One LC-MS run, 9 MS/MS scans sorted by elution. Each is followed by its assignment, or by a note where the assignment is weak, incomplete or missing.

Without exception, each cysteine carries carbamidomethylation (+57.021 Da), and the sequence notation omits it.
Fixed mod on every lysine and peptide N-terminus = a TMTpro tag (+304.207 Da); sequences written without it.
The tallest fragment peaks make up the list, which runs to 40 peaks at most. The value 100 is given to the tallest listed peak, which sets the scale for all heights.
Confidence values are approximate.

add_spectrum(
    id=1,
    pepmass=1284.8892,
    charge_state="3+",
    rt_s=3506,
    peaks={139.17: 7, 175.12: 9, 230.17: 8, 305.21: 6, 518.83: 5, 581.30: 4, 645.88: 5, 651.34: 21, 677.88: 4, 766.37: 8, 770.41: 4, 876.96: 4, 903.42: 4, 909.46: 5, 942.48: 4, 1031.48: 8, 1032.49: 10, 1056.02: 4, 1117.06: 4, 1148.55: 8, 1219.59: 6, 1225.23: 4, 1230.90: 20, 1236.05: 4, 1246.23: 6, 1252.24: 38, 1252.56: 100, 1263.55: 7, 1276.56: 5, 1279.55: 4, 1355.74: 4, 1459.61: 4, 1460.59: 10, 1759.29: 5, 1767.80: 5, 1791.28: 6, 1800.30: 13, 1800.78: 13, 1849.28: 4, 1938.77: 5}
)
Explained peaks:
* 1252.56 = prec-H3PO4 3+ isotope
* 1252.24 = prec-H3PO4 3+
* 651.34 = y(5)
* 1032.49 = y(8) isotope
* 175.12 = y(1)
* 1031.48 = y(8)
* 1148.55 = b(15) 2+
* 766.37 = y(6)
* 1263.55 = prec-CH4SO 3+
* 305.21 = whole tag
* 518.83 = b(4) 2+
* 909.46 = b(11) 2+
* 1459.61 = y(12)-H3PO4
* 1355.74 = b(7)
* 770.41 = b(9) 2+
* 903.42 = y(7)
Match: GLKEGM[Oxidation]N[Deamidated]PSYDEYADS[Phospho]DEDQHDAYLER [probable]
PTMs: oxidation on M6, deamidation on N7 and phosphorylation on S16; Elemental formula: C148[13C]14H241N36[15N]4O64PS; Neutral mass: 3851.646 Da

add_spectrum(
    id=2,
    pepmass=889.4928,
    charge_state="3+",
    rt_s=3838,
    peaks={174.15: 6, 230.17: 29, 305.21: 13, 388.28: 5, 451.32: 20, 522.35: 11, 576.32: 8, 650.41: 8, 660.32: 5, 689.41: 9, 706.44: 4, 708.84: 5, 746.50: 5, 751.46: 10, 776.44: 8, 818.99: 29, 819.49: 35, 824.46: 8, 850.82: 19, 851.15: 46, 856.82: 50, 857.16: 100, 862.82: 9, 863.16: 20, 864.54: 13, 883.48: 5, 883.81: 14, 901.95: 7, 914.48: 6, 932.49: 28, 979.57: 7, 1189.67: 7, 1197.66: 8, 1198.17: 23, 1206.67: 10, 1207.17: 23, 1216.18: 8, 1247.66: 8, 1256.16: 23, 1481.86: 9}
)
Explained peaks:
* 857.16 = prec-H3PO4 3+ isotope
* 856.82 = prec-H3PO4 3+
* 819.49 = y(9) 2+ isotope
* 818.99 = y(9) 2+
* 932.49 = b(7)-H3PO4
* 451.32 = y(1)
* 883.81 = prec-NH3 3+
* 864.54 = y(5)
* 305.21 = whole tag
* 522.35 = y(2)
* 751.46 = y(4)
* 689.41 = b(4)
* 650.41 = y(3)
* 776.44 = b(5)
* 576.32 = b(3)
* 901.95 = b(11) 2+
* 979.57 = y(6)
* 883.48 = prec-H2O 3+
* 706.44 = y(7) 2+
Match: PSSISSS[Phospho]PQKDLTQAK [favoured] or PSSISS[Phospho]SPQKDLTQAK [outside chance]
Neutral mass: 2665.457 Da

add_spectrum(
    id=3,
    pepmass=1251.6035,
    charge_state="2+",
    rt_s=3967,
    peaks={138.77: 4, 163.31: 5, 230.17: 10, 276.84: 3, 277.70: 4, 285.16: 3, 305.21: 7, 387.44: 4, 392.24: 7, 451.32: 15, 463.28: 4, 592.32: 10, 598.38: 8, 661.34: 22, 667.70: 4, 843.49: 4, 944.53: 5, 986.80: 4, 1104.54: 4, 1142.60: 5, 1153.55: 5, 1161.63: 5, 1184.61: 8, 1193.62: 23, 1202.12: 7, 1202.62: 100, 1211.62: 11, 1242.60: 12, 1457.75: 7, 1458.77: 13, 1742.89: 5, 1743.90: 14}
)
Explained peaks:
* 1202.62 = prec-H3PO4 2+ isotope
* 661.34 = b(4)-H3PO4
* 451.32 = y(1)
* 1743.90 = y(14) isotope
* 1242.60 = prec-NH3 2+
* 592.32 = b(3)
* 598.38 = y(2)
* 1202.12 = prec-H3PO4 2+
* 392.24 = b(1)
* 305.21 = whole tag
* 1457.75 = y(11)
* 944.53 = y(6)
* 1142.60 = b(9)-H3PO4
* 1742.89 = y(14)
* 843.49 = y(5)
* 463.28 = b(2)
Match: SAES[Phospho]PTSPVTSETGSTFK picked at isotope +1 [probable]
PTMs: phosphorylation on S4; Elemental formula: C92[13C]14H172N21[15N]4O41P; Protein's organism: Homo sapiens; Neutral mass: 2501.192 Da (M+1 peak)

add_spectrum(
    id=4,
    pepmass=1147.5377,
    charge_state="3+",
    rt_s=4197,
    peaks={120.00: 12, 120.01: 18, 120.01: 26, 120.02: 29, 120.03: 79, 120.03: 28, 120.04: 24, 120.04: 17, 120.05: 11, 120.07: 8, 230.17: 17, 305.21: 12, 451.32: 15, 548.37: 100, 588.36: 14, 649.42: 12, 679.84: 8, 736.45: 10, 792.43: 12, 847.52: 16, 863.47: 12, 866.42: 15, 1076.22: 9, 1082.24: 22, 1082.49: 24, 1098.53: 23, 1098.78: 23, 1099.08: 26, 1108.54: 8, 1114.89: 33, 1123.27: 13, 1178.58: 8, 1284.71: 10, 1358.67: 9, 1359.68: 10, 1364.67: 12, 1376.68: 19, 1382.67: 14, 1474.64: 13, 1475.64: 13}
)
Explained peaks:
* 548.37 = y(2)
* 1376.68 = y(10)-H3PO4
* 866.42 = b(5)-H2O
* 451.32 = y(1)
* 1382.67 = b(11)
* 588.36 = b(3)-H3PO4
* 1475.64 = y(10) isotope
* 1474.64 = y(10)
* 1364.67 = b(11)-H2O
* 305.21 = whole tag
* 649.42 = y(3)
* 736.45 = y(4)
* 1284.71 = b(11)-H3PO4
* 1178.58 = y(8)-H3PO4
Match: TLS[Phospho]PTPASATAPTSQGIPTS[Phospho]DEESTPK picked at isotope +1 [favoured]
Neutral mass: 3439.591 Da (M+1 peak)

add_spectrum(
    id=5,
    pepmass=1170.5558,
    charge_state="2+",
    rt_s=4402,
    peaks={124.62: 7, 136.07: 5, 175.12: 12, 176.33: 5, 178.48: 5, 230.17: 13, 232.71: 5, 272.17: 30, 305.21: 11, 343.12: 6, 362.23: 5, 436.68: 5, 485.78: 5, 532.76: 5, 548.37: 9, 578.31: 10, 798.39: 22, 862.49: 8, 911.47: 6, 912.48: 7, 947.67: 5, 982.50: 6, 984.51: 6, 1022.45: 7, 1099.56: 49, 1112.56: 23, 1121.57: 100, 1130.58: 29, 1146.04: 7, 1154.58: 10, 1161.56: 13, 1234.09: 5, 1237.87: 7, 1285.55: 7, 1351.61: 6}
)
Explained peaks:
* 272.17 = y(2)
* 798.39 = b(5)
* 1161.56 = prec-NH3 2+
* 175.12 = y(1)
* 305.21 = whole tag
* 578.31 = b(3)
* 1154.58 = b(9)
* 1022.45 = y(9)
* 911.47 = b(6)
* 982.50 = b(7)
* 362.23 = b(1)
* 136.07 = Y immonium
Match: GSEGYLAATYPTVGQTS[Phospho]PR picked at isotope +1 [favoured] or GSEGYLAATYPTVGQT[Phospho]SPR picked at isotope +1 [outside chance] or GSEGYLAATYPT[Phospho]VGQTSPR picked at isotope +1 [outside chance]
Protein's organism: Homo sapiens; Neutral mass: 2339.097 Da (M+1 peak)

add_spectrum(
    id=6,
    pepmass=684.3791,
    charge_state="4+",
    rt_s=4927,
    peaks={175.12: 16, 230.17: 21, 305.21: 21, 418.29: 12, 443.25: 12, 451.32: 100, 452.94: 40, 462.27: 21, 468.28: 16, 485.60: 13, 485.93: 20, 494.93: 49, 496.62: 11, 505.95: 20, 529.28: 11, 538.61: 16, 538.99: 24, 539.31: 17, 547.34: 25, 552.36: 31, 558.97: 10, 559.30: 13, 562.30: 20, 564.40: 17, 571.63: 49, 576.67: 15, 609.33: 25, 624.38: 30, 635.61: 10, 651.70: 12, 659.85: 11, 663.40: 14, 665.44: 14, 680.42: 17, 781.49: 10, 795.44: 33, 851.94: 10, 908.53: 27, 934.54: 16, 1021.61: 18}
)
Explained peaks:
* 451.32 = y(1)
* 571.63 = b(10) 3+
* 494.93 = b(8) 3+
* 795.44 = y(4)
* 552.36 = y(2)
* 624.38 = b(7)-H3PO4 2+
* 908.53 = y(5)
* 609.33 = b(11) 3+
* 547.34 = b(5)-H3PO4 2+
* 305.21 = whole tag
* 1021.61 = y(6)
* 680.42 = y(3)
* 538.61 = b(9) 3+
* 663.40 = y(3)-NH3
* 418.29 = b(1)
Match: ISSKS[Phospho]PGHMVILDQTK picked at isotope +1 [uncertain] or IS[Phospho]SKSPGHMVILDQTK picked at isotope +1 [outside chance] or ISS[Phospho]KSPGHMVILDQTK picked at isotope +1 [outside chance]
Neutral mass: 2733.487 Da (M+1 peak)

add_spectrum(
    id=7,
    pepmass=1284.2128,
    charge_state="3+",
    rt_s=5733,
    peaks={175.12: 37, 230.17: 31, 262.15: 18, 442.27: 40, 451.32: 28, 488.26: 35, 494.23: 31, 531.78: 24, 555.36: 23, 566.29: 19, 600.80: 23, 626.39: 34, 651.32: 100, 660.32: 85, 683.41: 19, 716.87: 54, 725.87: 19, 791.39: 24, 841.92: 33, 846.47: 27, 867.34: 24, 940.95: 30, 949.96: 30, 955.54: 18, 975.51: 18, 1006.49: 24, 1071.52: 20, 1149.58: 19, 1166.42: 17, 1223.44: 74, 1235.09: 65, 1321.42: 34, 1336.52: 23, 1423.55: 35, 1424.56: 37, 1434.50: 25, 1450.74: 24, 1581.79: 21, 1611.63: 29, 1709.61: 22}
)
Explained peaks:
* 660.32 = b(10)-H2O 2+
* 1223.44 = y(11)-H3PO4
* 716.87 = b(11)-H2O 2+
* 442.27 = b(1)
* 1424.56 = y(13)-H3PO4 isotope
* 175.12 = y(1)
* 1423.55 = y(13)-H3PO4
* 488.26 = b(6) 2+
* 626.39 = b(3)
* 1321.42 = y(11)
* 841.92 = b(13) 2+
* 494.23 = y(4)
* 949.96 = b(15) 2+
* 940.95 = b(15)-H2O 2+
* 1611.63 = y(15)-H3PO4
* 846.47 = b(5)
* 1434.50 = y(12)
* 1450.74 = b(11)
* 791.39 = b(12) 2+
* 531.78 = b(7) 2+
* 867.34 = y(7)
* 1006.49 = b(16) 2+
* 1336.52 = y(12)-H3PO4
* 555.36 = b(2)
* 1709.61 = y(15)
* 1149.58 = b(8)
* 566.29 = b(8)-H2O 2+
* 725.87 = b(11) 2+
* 683.41 = b(4)
* 262.15 = y(2)
* 975.51 = b(6)
* 1166.42 = y(10)-H3PO4
Match: HLAGYESSSTLMTSELESTSLGDS[Phospho]DEEDTMSR picked at isotope +1 [secure]
PTMs: phosphorylation on S24; Elemental formula: C147[13C]7H247N38[15N]2O68PS2; Protein's organism: Homo sapiens; Neutral mass: 3849.617 Da (M+1 peak)

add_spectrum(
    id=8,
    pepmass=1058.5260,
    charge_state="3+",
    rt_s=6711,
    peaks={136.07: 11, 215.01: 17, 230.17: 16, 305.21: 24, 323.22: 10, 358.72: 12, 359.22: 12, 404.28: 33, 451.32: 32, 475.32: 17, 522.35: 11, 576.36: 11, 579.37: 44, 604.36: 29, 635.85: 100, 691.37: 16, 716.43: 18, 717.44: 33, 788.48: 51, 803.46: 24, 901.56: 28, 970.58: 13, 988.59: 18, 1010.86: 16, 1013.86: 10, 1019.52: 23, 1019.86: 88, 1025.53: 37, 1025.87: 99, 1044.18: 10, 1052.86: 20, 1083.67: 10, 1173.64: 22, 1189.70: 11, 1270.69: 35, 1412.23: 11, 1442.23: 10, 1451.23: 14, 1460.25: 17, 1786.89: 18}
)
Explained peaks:
* 635.85 = y(10) 2+
* 1025.87 = prec-H3PO4 3+ isotope
* 788.48 = b(5)
* 579.37 = y(3)
* 1025.53 = prec-H3PO4 3+
* 1270.69 = y(10)
* 717.44 = b(4)
* 404.28 = b(1)
* 451.32 = y(1)
* 604.36 = b(3)
* 901.56 = b(6)
* 305.21 = whole tag
* 803.46 = y(5)
* 1173.64 = y(9)
* 988.59 = b(7)
* 716.43 = y(4)
* 475.32 = b(2)
* 691.37 = y(11)-H2O 2+
* 970.58 = b(7)-H2O
* 359.22 = y(4) 2+ isotope
* 358.72 = y(4) 2+
* 522.35 = y(2)
* 576.36 = a(3)
* 1083.67 = b(8)-H2O
Match: VAELALSLS[Phospho]STSDDEPPSSVSHGAK picked at isotope +1 [outside chance] or VAELALSLSS[Phospho]TSDDEPPSSVSHGAK picked at isotope +1 [outside chance] or VAELALSLSSTS[Phospho]DDEPPSSVSHGAK picked at isotope +1 [outside chance] or VAELALSLSST[Phospho]SDDEPPSSVSHGAK picked at isotope +1 [outside chance]
Protein's organism: Homo sapiens; Neutral mass: 3172.556 Da (M+1 peak)

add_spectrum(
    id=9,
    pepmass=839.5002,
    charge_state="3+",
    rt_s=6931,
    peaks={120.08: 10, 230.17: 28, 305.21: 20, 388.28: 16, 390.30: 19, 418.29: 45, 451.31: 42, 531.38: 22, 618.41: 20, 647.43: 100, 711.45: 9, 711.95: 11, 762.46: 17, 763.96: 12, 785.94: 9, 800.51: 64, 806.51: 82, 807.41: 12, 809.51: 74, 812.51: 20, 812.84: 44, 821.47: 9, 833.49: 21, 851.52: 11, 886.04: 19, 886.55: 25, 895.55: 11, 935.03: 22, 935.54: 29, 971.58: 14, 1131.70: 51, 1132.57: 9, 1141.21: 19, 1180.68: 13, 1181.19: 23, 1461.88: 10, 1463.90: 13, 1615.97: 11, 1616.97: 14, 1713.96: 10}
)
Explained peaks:
* 647.43 = y(3)
* 806.51 = prec-H3PO4 3+
* 809.51 = y(9) 2+
* 800.51 = b(5)-H3PO4
* 418.29 = b(1)
* 451.31 = y(1)
* 935.54 = b(11) 2+ isotope
* 886.55 = b(11)-H3PO4 2+ isotope
* 935.03 = b(11) 2+
* 531.38 = b(2)
* 833.49 = prec-NH3 3+
* 618.41 = b(3)
* 305.21 = whole tag
* 886.04 = b(11)-H3PO4 2+
* 390.30 = a(1)
* 762.46 = y(4)
* 971.58 = y(6)-H2O
* 763.96 = b(8) 2+
* 711.95 = y(7) 2+ isotope
* 711.45 = y(7) 2+
Match: IISVT[Phospho]PVKNIDPVK picked at isotope +1 [secure]
PTMs: phosphorylation on T5; Elemental formula: C94[13C]21H199N20[15N]6O32P; Neutral mass: 2515.479 Da (M+1 peak)

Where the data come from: Species listed for the study: Homo sapiens and Bos taurus. Sample conditions: strain: Expi293; material: cell line tryptic peptides; treatment: pooled quench conditions; extract: phosphopeptide enriched (Zr IMAC); pooled channels: Tris, hydroxylamine, methylamine quench. The protease here was trypsin. Spectra from Orbitrap Ascend, fragmentation method HCD.